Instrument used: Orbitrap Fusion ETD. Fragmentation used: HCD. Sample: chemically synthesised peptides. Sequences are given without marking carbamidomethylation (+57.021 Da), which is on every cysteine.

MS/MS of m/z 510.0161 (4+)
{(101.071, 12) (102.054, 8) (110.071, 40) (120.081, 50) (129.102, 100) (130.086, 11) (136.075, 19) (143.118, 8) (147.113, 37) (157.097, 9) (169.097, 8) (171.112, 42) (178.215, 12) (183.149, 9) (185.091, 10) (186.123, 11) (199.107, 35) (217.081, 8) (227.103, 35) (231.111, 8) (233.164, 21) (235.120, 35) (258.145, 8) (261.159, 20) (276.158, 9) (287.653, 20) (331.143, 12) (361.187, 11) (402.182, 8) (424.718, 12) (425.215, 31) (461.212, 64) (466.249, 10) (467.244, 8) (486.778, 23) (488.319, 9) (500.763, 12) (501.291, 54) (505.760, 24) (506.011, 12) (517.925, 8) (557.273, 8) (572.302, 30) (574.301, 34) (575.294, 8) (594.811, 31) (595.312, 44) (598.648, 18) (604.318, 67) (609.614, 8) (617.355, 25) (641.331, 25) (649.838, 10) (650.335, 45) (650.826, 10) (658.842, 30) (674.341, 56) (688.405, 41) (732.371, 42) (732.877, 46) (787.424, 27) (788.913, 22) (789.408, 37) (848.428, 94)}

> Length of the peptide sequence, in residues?
The peptide is 18 residues long.

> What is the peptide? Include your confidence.
PEPHIFQSEGKIGNQVEK [high, 99%]

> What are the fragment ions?
| m/z | ion |
|---|---|
| 147.113 | y1 |
| 276.158 | y2 |
| 674.341 | y6 |
| 787.424 | y7 |
| 486.778 | y9++ |
| 594.811 | y11++ |
| 658.842 | y12++ |
| 732.371 | y13++ |
| 788.913 | y14++ |
| 604.318 | y16+++ |
| 227.103 | b2 |
| 461.212 | b4 |
| 231.111 | b4++ |
| 574.301 | b5 |
| 287.653 | b5++ |
| 361.187 | b6++ |
| 425.215 | b7++ |
| 129.102 | y1-H2O |
| 130.086 | y1-NH3 |
| 258.145 | y2-H2O |
| 649.838 | y12-H2O++ |
| 650.335 | y12-NH3++ |
| 848.428 | y15-H2O++ |
| 199.107 | a2 |
| 505.760 | prec-NH3++++ |
| 143.118 | internal IG-CO |
| 171.112 | internal IG |
| 186.123 | internal GK |
| 217.081 | internal SE |
| 233.164 | internal IF-CO |
| 235.120 | internal PH |
| 261.159 | internal IF |
| 101.071 | imm. Q |
| 102.054 | imm. E |
| 110.071 | imm. H |
| 120.081 | imm. F |
| 506.011 | prec-NH3++++ isotope |
| 575.294 | b5 isotope |
| 595.312 | y11++ isotope |
| 650.826 | y12-NH3++ isotope |
| 732.877 | y13++ isotope |
| 789.408 | y14++ isotope |